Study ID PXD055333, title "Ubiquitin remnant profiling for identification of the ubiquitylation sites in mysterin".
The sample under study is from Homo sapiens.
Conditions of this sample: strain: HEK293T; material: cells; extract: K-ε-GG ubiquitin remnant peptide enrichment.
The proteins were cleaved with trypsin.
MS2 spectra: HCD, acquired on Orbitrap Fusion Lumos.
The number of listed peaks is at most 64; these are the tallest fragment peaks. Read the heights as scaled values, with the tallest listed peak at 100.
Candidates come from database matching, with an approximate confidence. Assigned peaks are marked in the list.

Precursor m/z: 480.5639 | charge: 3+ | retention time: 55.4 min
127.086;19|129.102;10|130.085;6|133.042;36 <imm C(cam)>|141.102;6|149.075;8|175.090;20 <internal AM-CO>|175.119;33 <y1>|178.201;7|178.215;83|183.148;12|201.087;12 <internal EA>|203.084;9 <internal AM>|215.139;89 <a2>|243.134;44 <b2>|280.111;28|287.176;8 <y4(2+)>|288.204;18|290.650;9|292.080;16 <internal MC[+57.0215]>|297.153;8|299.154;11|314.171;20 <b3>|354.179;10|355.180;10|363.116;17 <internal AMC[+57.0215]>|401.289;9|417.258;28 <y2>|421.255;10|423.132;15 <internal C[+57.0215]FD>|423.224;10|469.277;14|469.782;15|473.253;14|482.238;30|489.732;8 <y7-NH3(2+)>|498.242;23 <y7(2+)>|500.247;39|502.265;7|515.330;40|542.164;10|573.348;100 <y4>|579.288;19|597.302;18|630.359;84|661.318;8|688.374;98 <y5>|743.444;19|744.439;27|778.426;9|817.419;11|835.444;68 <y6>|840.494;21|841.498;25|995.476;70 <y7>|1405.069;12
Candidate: LEAMC[+57.0215]FDGVK[+114.0429]R, probability 99%
Matched intensity: 51%
Bonds covered: 8 of 10
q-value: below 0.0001